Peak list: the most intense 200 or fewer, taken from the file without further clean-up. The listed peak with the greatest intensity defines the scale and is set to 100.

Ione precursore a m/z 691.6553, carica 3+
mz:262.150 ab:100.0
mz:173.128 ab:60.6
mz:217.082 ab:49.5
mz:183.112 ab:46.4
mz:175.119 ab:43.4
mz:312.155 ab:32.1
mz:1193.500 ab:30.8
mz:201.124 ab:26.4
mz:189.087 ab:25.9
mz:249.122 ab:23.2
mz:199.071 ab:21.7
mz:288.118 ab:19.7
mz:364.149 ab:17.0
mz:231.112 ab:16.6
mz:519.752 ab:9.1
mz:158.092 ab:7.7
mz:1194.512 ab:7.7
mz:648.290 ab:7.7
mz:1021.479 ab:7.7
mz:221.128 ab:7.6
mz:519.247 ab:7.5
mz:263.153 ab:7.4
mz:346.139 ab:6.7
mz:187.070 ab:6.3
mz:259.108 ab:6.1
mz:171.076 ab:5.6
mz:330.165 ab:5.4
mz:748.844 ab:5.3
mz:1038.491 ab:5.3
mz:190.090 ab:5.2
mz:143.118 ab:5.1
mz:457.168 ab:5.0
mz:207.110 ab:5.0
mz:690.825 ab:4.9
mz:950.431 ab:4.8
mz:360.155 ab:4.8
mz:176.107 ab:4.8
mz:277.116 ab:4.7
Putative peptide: ISEFTDAVGDAYREQESR
Certainty: high, 90%
Chemical formula: C87H133N25O34
Intensity explained: 94%
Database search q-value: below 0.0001
Order not shown by the fragments: I1-S2, F4-D10, A11-R13, Q15-E16
Annotation:
158.09: y1-NH3
173.13: a2
175.12: y1
183.11: b2-H2O
187.07: int(DA)
189.09: int(SE-CO)
190.09: int(SE-CO) isotope
199.07: int(SE-H2O)
201.12: b2
217.08: int(SE)
221.13: int(FT-CO)
231.11: int(FT-H2O)
249.12: int(FT)
259.11: int(EF-H2O)
262.15: y2
263.15: y2 isotope
277.12: int(EF)
288.12: int(TDA)
312.16: b3-H2O
330.17: b3
346.14: int(SEF-H2O)
364.15: int(SEF)
519.25: y4
519.75: y8^2+
648.29: y5
950.43: y7-NH3
1021.48: y8-NH3
1038.49: y8
1193.50: y10-NH3
1194.51: y10-NH3 isotope

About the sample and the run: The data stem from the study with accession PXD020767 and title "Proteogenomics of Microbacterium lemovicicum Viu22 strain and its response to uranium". The sample material stems from Microbacterium sp. LEw-1055. Conditions of this sample: strain: Viu22. Enzyme used for proteolysis: trypsin. The data come from Q Exactive HF.